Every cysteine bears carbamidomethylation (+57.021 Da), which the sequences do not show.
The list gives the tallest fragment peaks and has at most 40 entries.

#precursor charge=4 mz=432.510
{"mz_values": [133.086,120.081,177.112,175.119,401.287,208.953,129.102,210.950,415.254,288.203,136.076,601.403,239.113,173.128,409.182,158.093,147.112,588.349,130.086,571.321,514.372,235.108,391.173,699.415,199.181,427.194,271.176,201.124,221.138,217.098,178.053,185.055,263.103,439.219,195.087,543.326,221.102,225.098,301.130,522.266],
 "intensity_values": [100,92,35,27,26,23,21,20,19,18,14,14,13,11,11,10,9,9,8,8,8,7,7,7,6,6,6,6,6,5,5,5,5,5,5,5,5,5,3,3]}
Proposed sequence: ARETLKNEALSLLLR
Estimated probability: 99%
Modified residues: none
Chemical formula: C75H135N23O23
Monoisotopic mass: 1726.0101 Da
Share of listed intensity explained: 21%
Cleavages seen: 7 of 14
Neutral mass: 1726.011 Da
Stretches of unproven order: A1-L5, N7-L10
Labelled peaks: 158.093 (y1-NH3); 175.119 (y1); 271.176 (y2-NH3); 288.203 (y2); 401.287 (y3); 514.372 (y4); 543.326 (a5); 571.321 (b5); 601.403 (y5); 699.415 (b6)

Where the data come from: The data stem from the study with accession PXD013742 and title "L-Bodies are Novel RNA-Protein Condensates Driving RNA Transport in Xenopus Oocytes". The sample is from Xenopus laevis. Sample conditions: material: oocyte lysate, cross-linked, size-exclusion void-volume fractions; time: stage II oocyte. Digestion: trypsin. Acquisition was done on Q Exactive.